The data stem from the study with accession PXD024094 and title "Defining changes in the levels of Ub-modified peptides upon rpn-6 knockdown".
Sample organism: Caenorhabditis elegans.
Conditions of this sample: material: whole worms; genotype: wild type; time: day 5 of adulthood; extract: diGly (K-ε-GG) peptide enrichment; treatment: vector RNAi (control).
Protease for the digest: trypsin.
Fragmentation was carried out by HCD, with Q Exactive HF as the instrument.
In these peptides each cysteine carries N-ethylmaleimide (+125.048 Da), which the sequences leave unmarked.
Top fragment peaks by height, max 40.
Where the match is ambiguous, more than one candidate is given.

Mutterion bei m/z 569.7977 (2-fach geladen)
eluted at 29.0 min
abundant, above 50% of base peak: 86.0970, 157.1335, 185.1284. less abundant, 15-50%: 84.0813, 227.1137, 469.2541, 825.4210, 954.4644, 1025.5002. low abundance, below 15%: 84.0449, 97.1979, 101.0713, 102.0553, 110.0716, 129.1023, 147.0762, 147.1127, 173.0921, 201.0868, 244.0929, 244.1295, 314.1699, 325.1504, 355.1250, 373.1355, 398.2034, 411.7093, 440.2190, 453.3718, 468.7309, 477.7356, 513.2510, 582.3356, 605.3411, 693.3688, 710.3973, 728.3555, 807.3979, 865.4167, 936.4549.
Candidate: LAEDQLK(+114.04)HA
How sure: 0.99
Mods: a diglycine remnant of ubiquitin on K7 | Formula: C48H79N15O17 | Error: +2.6 ppm | Intensity explained: 82% | Cleavages seen: 7 of 8 | Source protein: Allophagy receptor allo-1 (allo-1, Q9U389) | Protein positions: 282-290 | Protein's organism: Caenorhabditis elegans | Measured neutral mass: 1137.581 Da
Fragment ions: immonium E-H2O at 84.0449, immonium L/I at 86.0970, immonium Q at 101.0713, immonium E at 102.0553, immonium H at 110.0716, a2 at 157.1335, internal-AE-CO at 173.0921, b2 at 185.1284, internal-AE at 201.0868, y2 at 227.1137, internal-DQ at 244.0929, b3 at 314.1699, internal-EDQ-H2O at 355.1250, internal-EDQ at 373.1355, y7-H2O++ at 468.7309, y3 at 469.2541, y7++ at 477.7356, y8++ at 513.2510, y4 at 582.3356, y5-NH3 at 693.3688, y5 at 710.3973, y6 at 825.4210, y7-H2O at 936.4549, y7 at 954.4644, y8 at 1025.5002